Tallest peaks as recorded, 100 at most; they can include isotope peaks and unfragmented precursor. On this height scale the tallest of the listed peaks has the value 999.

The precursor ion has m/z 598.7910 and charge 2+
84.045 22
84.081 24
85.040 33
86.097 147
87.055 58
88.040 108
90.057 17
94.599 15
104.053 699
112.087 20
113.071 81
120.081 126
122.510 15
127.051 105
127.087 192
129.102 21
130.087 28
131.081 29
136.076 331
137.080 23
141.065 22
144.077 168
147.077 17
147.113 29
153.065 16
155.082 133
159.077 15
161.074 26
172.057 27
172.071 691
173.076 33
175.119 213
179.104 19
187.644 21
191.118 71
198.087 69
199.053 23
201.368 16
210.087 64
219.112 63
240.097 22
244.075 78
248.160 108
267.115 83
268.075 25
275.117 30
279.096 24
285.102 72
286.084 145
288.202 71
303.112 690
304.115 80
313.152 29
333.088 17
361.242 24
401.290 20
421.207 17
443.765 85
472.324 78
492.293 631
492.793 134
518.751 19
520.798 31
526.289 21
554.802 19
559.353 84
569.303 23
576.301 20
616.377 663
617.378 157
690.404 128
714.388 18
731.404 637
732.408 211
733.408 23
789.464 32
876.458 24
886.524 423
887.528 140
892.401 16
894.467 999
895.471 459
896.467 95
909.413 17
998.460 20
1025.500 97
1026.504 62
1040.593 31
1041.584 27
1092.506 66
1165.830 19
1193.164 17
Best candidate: NGMYDGSALIR
Conf.: 99%
Runners-up: none
Mods: none | Chemical formula: C50H81N15O17S | Theoretical neutral mass: 1195.5656 Da | Intensity explained: 67% | Cleavages seen: 9 of 10 | Order not fixed by the main ion series: N1-G2
Fragment annotation:
imm L/I	86.097
a1	87.055
imm D	88.040
imm M	104.053
imm R-17	112.087
internal-SA-28	131.081
imm Y	136.076
imm Y 13C	137.080
internal-SA-18	141.065
a2	144.077
internal-SA	159.077
b2	172.071
b2 13C	173.076
y1	175.119
a3	275.117
internal-YD	279.096
b3-18	285.102
b3-17	286.084
y2	288.202
b3	303.112
b3 13C	304.115
y3	401.290
y4	472.324
y5	559.353
y6	616.377
y6 13C	617.378
y7	731.404
y7 13C	732.408
y7 13C2	733.408
y8-18	876.458
y8	894.467
y8 13C	895.471
y8 13C2	896.467
y9	1025.500
y9 13C	1026.504

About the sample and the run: The biological source of the sample is Homo sapiens. The sample: material: peripheral blood mononuclear cell nuclear extract; treatment: none (nuclear proteome); extract: nuclear extract, FASP digest; method: label-free, SAX fractionation; fraction: SAX pH 11. Dissociation method: HCD.